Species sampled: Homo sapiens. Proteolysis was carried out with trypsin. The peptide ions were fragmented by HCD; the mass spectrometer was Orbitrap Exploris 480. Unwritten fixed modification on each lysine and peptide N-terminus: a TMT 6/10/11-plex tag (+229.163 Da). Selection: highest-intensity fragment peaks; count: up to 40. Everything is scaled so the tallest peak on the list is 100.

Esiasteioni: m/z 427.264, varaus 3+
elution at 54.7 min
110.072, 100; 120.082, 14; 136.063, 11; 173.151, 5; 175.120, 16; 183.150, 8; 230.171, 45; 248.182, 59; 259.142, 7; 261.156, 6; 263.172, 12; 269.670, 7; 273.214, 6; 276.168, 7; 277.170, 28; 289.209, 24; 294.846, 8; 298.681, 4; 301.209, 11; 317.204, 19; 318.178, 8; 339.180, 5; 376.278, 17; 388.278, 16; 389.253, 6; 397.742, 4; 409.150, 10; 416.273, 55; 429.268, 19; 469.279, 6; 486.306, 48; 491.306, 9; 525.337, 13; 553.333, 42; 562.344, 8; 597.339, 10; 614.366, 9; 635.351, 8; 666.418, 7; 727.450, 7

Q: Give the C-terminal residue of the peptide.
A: Arginine [R].

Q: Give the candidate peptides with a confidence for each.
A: SVHLQPITR
Confidence: high, 99%
Next best: none in contention

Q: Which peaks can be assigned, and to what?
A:
110.07 imm. H
175.12 y1
230.17 cleaved tag
259.14 y2-NH3
276.17 y2
277.17 b3++
289.21 a1
298.68 y5-H2O++
317.20 b1
388.28 a2
389.25 y3
397.74 b5++
416.27 b2
469.28 y4-NH3
486.31 y4
525.34 a3
553.33 b3
597.34 y5-NH3
614.37 y5
666.42 b4
727.45 y6

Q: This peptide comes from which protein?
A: U5 small nuclear ribonucleoprotein 200 kDa helicase (SNRNP200, O75643), residues 1187 to 1195.

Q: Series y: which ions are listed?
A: y1, y2, y3, y4, y5 and y6.